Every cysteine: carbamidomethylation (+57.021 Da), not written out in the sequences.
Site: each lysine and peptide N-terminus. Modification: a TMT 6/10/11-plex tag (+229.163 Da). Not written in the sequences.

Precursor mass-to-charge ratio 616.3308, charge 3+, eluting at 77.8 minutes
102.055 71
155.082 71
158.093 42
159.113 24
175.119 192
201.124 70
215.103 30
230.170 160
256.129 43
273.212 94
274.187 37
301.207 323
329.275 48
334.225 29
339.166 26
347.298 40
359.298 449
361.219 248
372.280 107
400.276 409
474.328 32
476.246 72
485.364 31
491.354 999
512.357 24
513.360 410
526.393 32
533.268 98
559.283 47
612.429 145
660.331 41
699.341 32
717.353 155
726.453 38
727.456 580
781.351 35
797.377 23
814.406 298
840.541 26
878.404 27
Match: AVLVDLEPGTM[+15.9949]DSVR
Certainty: 0.99
Theoretical neutral mass: 1845.9709 Da
Precursor error: -0.2 ppm
Intensity explained: 65%
Bonds covered: 12 of 14
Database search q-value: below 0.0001
Residues whose order the peaks leave open: G9-M11
Explained peaks:
y(1)+: 175.119
y(2)+: 274.187
y(3)+: 361.219
y(4)+: 476.246
y(7)+: 781.351
y(8)+: 878.404
b(1)+: 301.207
b(2)+: 400.276
b(3)+: 513.360
b(4)+: 612.429
b(5)+: 727.456
b(6)+: 840.541
y(1)-NH3+: 158.093
y(5)-CH4SO+: 559.283
y(6)-CH4SO+: 660.331
y(7)-CH4SO+: 717.353
y(8)-CH4SO+: 814.406
a(1)+: 273.212
a(2)+: 372.280
a(3)+: 485.364
internal PG: 155.082
internal VD: 215.103
internal PGT: 256.129
E immonium: 102.055
whole tag: 230.170

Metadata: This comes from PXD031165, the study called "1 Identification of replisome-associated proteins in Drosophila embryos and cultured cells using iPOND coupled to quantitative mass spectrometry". Sample source (organism): Drosophila melanogaster. Sample conditions: material: whole embryos; time: 3-5 h after egg laying (post-MZT); extract: iPOND streptavidin pull-down of EdU-labelled nascent chromatin; multiplexed conditions: EdU pulse and thymidine chase replicates. Proteins were subjected to digestion with trypsin. The fragments were produced by HCD.